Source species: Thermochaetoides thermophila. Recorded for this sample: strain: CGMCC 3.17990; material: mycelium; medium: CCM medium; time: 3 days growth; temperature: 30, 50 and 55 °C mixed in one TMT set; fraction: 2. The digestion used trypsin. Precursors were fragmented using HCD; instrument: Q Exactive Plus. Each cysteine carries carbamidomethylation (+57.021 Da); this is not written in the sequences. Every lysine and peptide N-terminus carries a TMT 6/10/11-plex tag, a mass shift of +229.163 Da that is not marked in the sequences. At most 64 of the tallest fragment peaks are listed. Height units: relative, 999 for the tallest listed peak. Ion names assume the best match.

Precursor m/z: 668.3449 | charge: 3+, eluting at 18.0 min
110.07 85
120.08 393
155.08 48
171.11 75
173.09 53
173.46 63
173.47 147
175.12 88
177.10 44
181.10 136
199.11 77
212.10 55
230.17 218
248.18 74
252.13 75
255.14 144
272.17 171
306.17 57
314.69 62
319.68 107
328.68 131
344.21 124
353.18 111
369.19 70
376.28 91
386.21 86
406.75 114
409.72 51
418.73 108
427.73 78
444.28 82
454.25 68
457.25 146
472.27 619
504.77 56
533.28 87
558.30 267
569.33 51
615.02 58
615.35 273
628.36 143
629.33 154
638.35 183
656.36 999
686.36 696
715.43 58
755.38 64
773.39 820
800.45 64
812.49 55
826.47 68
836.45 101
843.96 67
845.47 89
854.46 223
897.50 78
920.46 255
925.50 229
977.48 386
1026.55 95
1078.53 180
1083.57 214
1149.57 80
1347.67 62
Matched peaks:
m/z 120.08: imm F
m/z 155.08: internal TA-H2O
m/z 171.11: internal PT-CO
m/z 173.09: internal TA
m/z 175.12: y1
m/z 181.10: internal PT-H2O
m/z 199.11: internal PT
m/z 212.10: internal NP
m/z 230.17: tag ion
m/z 255.14: y2-NH3
m/z 272.17: y2
m/z 306.17: y6-H2O^2+
m/z 344.21: b1
m/z 369.19: y3-NH3
m/z 386.21: y3
m/z 444.28: a2
m/z 457.25: y4
m/z 472.27: b2
m/z 558.30: y5
m/z 569.33: b3
m/z 628.36: a4
m/z 629.33: y6
m/z 638.35: b4-H2O
m/z 656.36: b4
m/z 686.36: y7
m/z 755.38: y8-H2O
m/z 773.39: y8
m/z 826.47: a6
m/z 836.45: b6-H2O
m/z 854.46: b6
m/z 897.50: a7
m/z 920.46: y9
m/z 925.50: b7
m/z 977.48: y10
m/z 1026.55: b8
m/z 1078.53: y11
m/z 1083.57: b9
m/z 1149.57: y12
m/z 1347.67: y14
Best candidate: NQPSPTATGFSGATANPR
Certainty: very strong
Not ruled out: none in contention
Mass error: +2.9 ppm
Protein: FCP1 homology domain-containing protein (CTHT_0056880, G0SCE0)
Location: 45-62
Residues the ladder does not order: P5-T6